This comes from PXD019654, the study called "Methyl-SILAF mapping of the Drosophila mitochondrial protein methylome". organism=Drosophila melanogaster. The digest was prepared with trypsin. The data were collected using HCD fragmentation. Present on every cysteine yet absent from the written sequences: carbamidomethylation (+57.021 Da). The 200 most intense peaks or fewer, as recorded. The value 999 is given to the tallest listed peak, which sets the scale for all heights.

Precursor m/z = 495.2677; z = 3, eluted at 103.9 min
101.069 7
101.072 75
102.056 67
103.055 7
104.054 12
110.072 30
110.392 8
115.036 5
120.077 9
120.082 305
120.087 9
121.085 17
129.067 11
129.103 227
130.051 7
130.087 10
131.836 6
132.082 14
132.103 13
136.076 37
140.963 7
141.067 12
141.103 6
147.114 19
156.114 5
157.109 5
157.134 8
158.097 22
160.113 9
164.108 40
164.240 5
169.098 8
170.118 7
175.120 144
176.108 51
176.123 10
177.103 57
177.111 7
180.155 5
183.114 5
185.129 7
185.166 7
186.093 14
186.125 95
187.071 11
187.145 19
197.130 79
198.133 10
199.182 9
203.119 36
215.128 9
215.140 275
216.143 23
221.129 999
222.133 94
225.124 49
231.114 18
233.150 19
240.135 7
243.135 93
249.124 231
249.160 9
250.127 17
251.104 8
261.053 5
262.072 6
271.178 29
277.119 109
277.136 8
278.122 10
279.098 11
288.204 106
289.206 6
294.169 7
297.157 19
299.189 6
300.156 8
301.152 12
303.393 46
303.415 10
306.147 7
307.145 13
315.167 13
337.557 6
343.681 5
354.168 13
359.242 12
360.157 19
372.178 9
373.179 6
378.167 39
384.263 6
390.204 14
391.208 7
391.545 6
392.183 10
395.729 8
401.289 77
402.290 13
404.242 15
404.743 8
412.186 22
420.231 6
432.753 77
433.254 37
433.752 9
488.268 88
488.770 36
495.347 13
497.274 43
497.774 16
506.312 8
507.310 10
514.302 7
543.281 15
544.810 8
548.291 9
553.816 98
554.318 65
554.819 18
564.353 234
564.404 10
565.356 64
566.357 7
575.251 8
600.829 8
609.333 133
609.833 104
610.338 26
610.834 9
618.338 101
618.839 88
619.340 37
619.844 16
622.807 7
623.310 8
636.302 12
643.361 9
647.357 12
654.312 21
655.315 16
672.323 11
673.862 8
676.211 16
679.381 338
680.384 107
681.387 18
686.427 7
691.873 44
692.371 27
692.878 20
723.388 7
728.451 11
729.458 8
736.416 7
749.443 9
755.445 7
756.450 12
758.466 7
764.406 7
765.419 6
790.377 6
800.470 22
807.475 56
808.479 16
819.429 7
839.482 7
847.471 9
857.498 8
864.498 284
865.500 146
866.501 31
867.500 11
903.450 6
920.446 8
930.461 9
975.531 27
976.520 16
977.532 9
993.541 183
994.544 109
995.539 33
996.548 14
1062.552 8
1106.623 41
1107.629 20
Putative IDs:
1. TFELEGKDYILR	0.99
PTMs: none
Elemental formula: C68H106N16O21
Explained intensity: 80%
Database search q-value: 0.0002
Protein: Cathepsin D (cathD, Q7K485)
Location: 328-339
Protein's organism: Drosophila melanogaster
Observed mass: 1482.781 Da
Annotated peaks:
| m/z | ion |
|---|---|
| 221.129 | a2+ |
| 679.381 | y5+ |
| 120.082 | imm(F) |
| 864.498 | y7+ |
| 215.140 | EL-CO internal |
| 564.353 | y4+ |
| 249.124 | b2+ |
| 993.541 | y8+ |
| 865.500 | y7+ isotope |
| 175.120 | y1+ |
| 609.333 | y10-H2O++ |
| 994.544 | y8+ isotope |
| 277.119 | FE internal |
| 680.384 | y5+ isotope |
| 288.204 | y2+ |
| 609.833 | y10-H2O++ isotope |
| 618.338 | y10++ |
| 553.816 | y9++ |
| 186.125 | GK internal |
| 222.133 | a2+ isotope |
| 243.135 | EL internal |
| 618.839 | y10++ isotope |
| 488.268 | y8-H2O++ |
| 401.289 | y3+ |
| 432.753 | y7++ |
| 102.056 | imm(E) |
| 554.318 | y9++ isotope |
| 565.356 | y4+ isotope |
| 807.475 | y6+ |
| 225.124 | EL-H2O internal |
| 691.873 | y11++ |
| 497.274 | y8++ |
| 1106.623 | y9+ |
| 378.167 | b3+ |
| 136.076 | imm(Y) |
| 619.340 | y10++ 2nd isotope |
| 433.254 | y7++ isotope |
| 488.770 | y8-H2O++ isotope |
| 995.539 | y8+ 2nd isotope |
| 866.501 | y7+ 2nd isotope |
| 271.178 | y2-NH3+ |
| 692.371 | y11++ isotope |
| 975.531 | y8-H2O+ |
| 610.338 | y10-H2O++ 2nd isotope |
| 216.143 | EL-CO internal isotope |
| 1107.629 | y9+ isotope |
| 692.878 | y11++ 2nd isotope |
| 297.157 | EGK-H2O internal |
| 360.157 | b3-H2O+ |
| 554.819 | y9++ 2nd isotope |
| 231.114 | b2-H2O+ |
| 681.387 | y5+ 2nd isotope |
| 121.085 | imm(F) isotope |
| 250.127 | b2+ isotope |
| 976.520 | y8-NH3+ |
| 497.774 | y8++ isotope |
| 619.844 | y10++ 3rd isotope |
| 808.479 | y6+ isotope |
| 404.242 | y6++ |
| 390.204 | FEL internal |
| 996.548 | y8+ 3rd isotope |
| 315.167 | EGK internal |
| 354.168 | ELE-H2O internal |
| 402.290 | y3+ isotope |
| 301.152 | GKD internal |
| 279.098 | DY internal |
| 867.500 | y7+ 3rd isotope |
| 187.071 | EG internal |
| 176.123 | y1+ isotope |
| 278.122 | FE internal isotope |
| 392.183 | DYI internal |
| 610.834 | y10-H2O++ 3rd isotope |
| 977.532 | y8-NH3+ isotope |
| 372.178 | ELE internal |
| 847.471 | y7-NH3+ |
| 433.752 | y7++ 2nd isotope |
| 251.104 | DY-CO internal |
| 544.810 | y9-H2O++ |
| 395.729 | y6-NH3++ |
| 300.156 | LEG internal |
| 404.743 | y6++ isotope |
| 920.446 | b8+ |
| 566.357 | y4+ 2nd isotope |
| 391.208 | FEL internal isotope |
| 289.206 | y2+ isotope |
| 384.263 | y3-NH3+ |
| 157.109 | y1-H2O+ |